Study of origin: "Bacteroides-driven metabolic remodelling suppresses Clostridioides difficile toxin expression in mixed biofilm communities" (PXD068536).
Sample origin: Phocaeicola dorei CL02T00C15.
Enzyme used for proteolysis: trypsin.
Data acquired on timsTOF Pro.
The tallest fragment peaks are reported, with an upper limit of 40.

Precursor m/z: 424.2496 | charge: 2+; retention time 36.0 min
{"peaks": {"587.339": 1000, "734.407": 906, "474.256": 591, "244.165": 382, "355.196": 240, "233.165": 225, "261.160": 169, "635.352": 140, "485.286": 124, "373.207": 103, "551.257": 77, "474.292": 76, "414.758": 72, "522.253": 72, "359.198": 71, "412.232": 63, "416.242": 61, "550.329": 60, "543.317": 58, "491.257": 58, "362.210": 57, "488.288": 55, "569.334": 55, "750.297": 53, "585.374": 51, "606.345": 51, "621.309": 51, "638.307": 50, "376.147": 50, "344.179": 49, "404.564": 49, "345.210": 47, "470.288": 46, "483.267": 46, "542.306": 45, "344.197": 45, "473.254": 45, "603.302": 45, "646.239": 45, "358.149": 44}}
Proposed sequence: LFITEPK
Confidence: very strong, 99%
Modified residues: none
Formula: C41H66N8O11
Theoretical neutral mass: 846.4851 Da
Precursor error: -0.5 ppm
Observed mass: 846.485 Da
Explained peaks: {"244.165": "y2", "373.207": "y3", "474.256": "y4", "587.339": "y5", "734.407": "y6", "261.160": "b2", "355.196": "y3-H2O", "569.334": "y5-H2O", "359.198": "y6-NH3 2+", "233.165": "a2", "344.179": "internal ITE"}